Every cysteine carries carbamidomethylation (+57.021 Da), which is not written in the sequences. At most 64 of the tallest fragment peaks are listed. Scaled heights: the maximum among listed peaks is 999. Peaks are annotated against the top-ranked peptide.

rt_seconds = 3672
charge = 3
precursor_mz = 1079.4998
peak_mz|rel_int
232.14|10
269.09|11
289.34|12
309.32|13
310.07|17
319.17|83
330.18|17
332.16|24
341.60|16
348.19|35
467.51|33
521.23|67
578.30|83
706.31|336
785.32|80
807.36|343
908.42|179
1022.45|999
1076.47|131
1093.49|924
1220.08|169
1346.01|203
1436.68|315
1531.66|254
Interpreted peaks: 232.14 is y2 | 319.17 is y3 | 521.23 is y5 | 706.31 is y7 | 807.36 is y8 | 908.42 is y9 | 1022.45 is y10 | 1093.49 is y11 | 1436.68 is y14 | 348.19 is b3 | 578.30 is b5 | 1076.47 is y11-NH3 | 330.18 is b3-H2O
ID: VFTMVANSFLAEGGDNFTELANTTGQSDSGR (90%)
Mods: none
Chemical formula: C137H210N38O51S
Error: +1.5 ppm
Bond coverage: 11 of 30
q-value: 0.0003
Protein: Secreted 5'-nucleotidase (CMN_01095, A0AAI8ZHI1)
Species: Clavibacter nebraskensis
Neutral mass: 3235.478 Da

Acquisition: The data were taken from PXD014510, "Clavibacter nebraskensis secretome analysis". Species sampled: Clavibacter nebraskensis NCPPB 2581. Sample details: material: bacterial secretome; strain: DOAB232 (weakly aggressive); medium: tomato xylem sap (non-host). The protein sample was treated with trypsin for digestion. These spectra were measured on Q Exactive.